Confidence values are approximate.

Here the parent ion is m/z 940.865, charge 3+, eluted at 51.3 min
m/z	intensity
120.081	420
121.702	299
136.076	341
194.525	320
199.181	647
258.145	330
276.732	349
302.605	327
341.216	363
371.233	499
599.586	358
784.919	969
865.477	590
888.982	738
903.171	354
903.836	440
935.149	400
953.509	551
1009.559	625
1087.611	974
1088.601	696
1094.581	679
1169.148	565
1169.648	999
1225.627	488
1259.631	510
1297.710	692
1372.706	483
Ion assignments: y_9 = 1094.581, y_10 +M = 1225.627, y_15++ = 888.982, y_17++ +LK = 1009.559, y_19++ +GV = 1087.611, y_20++ +Y = 1169.148, y_23++ +SGL = 1297.710, y_23+++ = 865.477, y_24+++ +L = 903.171, b_4 = 371.233, a_2 = 199.181, internal LSG = 258.145, imm. Y = 136.076, y_20++ isotope = 1169.648
Best hit: ILSGLYGVLKPLDLIMPYRLEMGTK
Assignment confidence: 0.90
Chemical formula: C131H218N30O34S2
Calculated mass: 2819.5693 Da
Explained intensity: 57%
Cleavages seen: 9 of 24
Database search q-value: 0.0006
Taxon: Cellulophaga lytica

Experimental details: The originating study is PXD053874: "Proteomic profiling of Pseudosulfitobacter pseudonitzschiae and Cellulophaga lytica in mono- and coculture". Organisms in this study: Cellulophaga lytica and Pseudosulfitobacter pseudonitzschiae. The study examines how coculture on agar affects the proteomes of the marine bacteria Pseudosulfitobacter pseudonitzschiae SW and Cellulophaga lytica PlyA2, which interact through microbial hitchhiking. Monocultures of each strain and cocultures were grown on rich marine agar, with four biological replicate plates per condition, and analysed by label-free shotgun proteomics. Conditions of this sample: material: cells from agar colonies; medium: RMAR agar (1.2% agar). The peptides come from proteins digested with trypsin. Mass spectrometer: Orbitrap Exploris 480. Fragmentation method: HCD.